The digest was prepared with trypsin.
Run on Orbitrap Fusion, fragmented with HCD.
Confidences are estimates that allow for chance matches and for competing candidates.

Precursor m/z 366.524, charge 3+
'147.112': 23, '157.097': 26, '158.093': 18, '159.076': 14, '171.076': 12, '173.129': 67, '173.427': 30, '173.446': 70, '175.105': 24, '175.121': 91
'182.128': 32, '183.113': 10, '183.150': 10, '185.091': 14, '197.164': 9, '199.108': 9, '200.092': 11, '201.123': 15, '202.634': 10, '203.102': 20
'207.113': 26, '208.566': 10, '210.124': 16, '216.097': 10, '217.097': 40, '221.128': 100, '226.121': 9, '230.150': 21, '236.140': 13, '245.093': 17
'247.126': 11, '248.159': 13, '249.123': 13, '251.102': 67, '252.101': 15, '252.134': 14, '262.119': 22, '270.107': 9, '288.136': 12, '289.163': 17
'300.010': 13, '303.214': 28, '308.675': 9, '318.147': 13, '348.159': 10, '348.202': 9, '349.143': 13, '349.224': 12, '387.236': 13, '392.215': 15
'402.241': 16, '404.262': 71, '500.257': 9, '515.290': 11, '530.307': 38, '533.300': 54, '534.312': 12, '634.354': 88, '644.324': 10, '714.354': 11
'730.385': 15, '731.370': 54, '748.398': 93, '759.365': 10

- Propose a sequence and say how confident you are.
  TTFNTETKR
Match probability: 0.99

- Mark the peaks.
  175.12 [y1], 303.21 [y2], 404.26 [y3], 202.63 [y3(2+)], 533.30 [y4], 634.35 [y5], 748.40 [y6], 203.10 [b2], 158.09 [y1-17], 387.24 [y3-17], 515.29 [y4-18], 308.68 [y5-18(2+)], 730.39 [y6-18], 731.37 [y6-17], 185.09 [b2-18], 175.11 [a2]

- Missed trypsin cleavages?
  The sequence shows 1: after K8.

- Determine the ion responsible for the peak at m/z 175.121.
  m/z 175.121 represents y1, namely the last residue (R), charge 1+.

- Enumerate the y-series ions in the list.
  y1, y2, y3, y4, y5 and y6.

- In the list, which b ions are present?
  b2.